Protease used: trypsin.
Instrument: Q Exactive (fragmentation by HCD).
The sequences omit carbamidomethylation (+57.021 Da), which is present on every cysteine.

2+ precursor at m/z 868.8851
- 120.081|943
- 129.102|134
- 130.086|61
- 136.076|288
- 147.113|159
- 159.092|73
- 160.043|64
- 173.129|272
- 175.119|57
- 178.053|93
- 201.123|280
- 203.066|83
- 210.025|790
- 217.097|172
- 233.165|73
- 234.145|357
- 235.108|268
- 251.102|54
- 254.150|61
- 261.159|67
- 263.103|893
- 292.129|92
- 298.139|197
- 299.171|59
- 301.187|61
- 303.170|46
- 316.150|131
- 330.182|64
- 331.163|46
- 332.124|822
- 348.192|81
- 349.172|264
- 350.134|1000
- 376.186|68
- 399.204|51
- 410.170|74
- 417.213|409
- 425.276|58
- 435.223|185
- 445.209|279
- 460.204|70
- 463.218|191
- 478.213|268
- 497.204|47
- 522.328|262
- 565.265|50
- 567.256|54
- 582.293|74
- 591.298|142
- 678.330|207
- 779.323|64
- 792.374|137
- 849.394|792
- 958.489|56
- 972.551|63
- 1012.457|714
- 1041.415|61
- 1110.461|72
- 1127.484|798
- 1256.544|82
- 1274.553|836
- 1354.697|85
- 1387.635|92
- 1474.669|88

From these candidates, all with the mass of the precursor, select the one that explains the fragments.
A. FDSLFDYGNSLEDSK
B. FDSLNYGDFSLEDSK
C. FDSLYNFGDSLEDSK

Answer: A (FDSLFDYGNSLEDSK). b and y ions with a match: 16 for A, 12 for B and 12 for C.

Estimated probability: 0.99
Labelled peaks:
  120.081 Imm-F
  129.102 y1-H2O+
  130.086 y1-NH3+
  136.076 Imm-Y
  147.113 y1+
  173.129 int(SL-CO)
  201.123 int(SL)
  203.066 int(DS)
  233.165 int(LF-CO)
  234.145 y2+
  235.108 a2+
  261.159 int(LF)
  263.103 b2+
  298.139 int(DSL-H2O)
  316.150 int(DSL)
  330.182 int(SLF-H2O)
  331.163 y3-H2O+
  332.124 b3-H2O+
  348.192 int(SLF)
  349.172 y3+
  350.134 b3+
  376.186 int(LFD)
  435.223 a4+
  445.209 b4-H2O+
  460.204 y4-H2O+
  463.218 b4+
  478.213 y4+
  591.298 y5+
  678.330 y6+
  792.374 y7+
  849.394 y8+
  1012.457 y9+
  1110.461 y10-NH3+
  1127.484 y10+
  1256.544 y11-H2O+
  1274.553 y11+
  1387.635 y12+
  1474.669 y13+